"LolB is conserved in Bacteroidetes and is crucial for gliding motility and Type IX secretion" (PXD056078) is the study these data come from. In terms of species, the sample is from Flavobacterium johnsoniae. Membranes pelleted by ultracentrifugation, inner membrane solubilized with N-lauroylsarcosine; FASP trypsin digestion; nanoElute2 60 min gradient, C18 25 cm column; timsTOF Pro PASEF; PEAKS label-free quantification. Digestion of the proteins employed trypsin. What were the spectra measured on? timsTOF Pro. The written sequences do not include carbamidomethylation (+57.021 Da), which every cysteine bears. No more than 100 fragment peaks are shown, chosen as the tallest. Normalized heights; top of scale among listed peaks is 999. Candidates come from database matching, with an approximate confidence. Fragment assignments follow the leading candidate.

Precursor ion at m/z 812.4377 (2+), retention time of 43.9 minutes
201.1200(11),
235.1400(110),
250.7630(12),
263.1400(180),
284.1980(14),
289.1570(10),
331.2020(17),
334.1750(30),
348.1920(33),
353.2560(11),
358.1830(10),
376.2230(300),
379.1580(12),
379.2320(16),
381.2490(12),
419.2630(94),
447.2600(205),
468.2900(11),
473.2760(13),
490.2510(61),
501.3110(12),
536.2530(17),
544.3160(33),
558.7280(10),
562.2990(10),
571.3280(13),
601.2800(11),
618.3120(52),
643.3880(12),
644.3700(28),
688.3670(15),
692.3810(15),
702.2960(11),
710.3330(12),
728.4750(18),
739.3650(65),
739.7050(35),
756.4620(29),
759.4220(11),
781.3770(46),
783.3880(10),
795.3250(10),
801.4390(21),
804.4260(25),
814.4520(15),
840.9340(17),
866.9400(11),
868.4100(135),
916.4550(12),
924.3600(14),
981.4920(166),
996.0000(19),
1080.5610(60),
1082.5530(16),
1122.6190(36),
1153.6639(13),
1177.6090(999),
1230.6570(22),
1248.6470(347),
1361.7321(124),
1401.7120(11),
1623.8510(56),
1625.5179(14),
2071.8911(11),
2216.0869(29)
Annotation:
* 490.2510 = y(4)
* 618.3120 = y(5) +Q
* 781.3770 = y(6) +Y
* 868.4100 = y(7) +S
* 981.4920 = y(8) +I
* 1080.5610 = y(9) +V
* 1177.6090 = y(10) +P
* 1248.6470 = y(11) +A
* 1361.7321 = y(12) +I
* 263.1400 = b(2) +YV
* 376.2230 = b(3) +I
* 447.2600 = b(4) +A
* 544.3160 = b(5) +P
* 643.3880 = b(6) +V
* 756.4620 = b(7) +I
* 601.2800 = y(5)-NH3
* 235.1400 = a(2)
* 728.4750 = a(7)
* 284.1980 = int(VIA)
* 381.2490 = int(VIAP)
* 688.3670 = int(PVISYQ)
Putative peptide: YVIAPVISYQIDDK
Confidence in the match: 0.99
Molecular formula: C76H118N16O23; Calculated monoisotopic mass: 1622.8556 Da; Mass error: +3.2 ppm; Explained intensity: 77%; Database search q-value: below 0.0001; Source protein: Iron complex outermembrane recepter protein (SAMN05444388_104265, A0A1M5MQV2); Protein positions: 300-313; Species: Flavobacterium johnsoniae; Neutral mass: 1622.861 Da; Order not fixed by the main ion series: Y1-V2, I11-K14